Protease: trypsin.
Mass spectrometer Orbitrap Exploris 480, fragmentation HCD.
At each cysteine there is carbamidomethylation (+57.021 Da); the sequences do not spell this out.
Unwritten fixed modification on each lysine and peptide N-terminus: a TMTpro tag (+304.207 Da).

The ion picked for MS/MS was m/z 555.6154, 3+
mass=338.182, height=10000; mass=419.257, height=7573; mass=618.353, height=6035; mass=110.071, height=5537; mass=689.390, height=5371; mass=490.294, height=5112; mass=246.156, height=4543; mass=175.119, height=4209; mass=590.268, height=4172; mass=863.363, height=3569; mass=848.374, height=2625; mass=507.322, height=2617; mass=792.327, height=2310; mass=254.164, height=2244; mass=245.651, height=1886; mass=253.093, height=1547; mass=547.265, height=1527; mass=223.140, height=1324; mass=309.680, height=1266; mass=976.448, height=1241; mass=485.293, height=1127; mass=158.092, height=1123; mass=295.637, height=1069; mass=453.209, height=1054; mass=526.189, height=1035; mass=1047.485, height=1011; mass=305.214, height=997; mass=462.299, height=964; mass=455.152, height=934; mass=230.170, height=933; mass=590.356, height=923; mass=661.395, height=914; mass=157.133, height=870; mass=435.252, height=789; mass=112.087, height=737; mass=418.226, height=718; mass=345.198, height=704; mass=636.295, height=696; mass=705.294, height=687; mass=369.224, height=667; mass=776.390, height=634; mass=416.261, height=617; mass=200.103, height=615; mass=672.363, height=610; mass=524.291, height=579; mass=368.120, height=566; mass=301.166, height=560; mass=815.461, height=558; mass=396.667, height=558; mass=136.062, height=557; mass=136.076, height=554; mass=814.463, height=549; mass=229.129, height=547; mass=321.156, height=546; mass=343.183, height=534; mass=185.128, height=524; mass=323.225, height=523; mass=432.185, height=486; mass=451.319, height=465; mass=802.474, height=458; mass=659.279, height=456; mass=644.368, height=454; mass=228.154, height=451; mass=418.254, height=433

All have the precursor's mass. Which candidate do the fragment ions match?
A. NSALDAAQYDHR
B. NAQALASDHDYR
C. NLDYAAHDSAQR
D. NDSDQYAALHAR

Option B.

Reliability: 0.99
Marked peaks:
- 110.07: imm H
- 112.09: imm R-NH3
- 136.08: imm Y
- 157.13: internal AL-CO
- 158.09: y1-NH3
- 175.12: y1
- 185.13: internal AL
- 200.10: internal AQ
- 253.09: internal DH
- 295.64: y4++
- 305.21: cleaved tag
- 321.16: y2-NH3
- 338.18: y2
- 368.12: internal DHD
- 396.67: y6++
- 419.26: b1
- 432.19: y7++
- 453.21: y3
- 455.15: internal SDHD
- 462.30: a2
- 490.29: b2
- 590.27: y4
- 590.36: a3
- 618.35: b3
- 661.40: a4
- 672.36: b4-NH3
- 689.39: b4
- 705.29: y5
- 792.33: y6
- 802.47: b5
- 863.36: y7
- 976.45: y8
- 1047.49: y9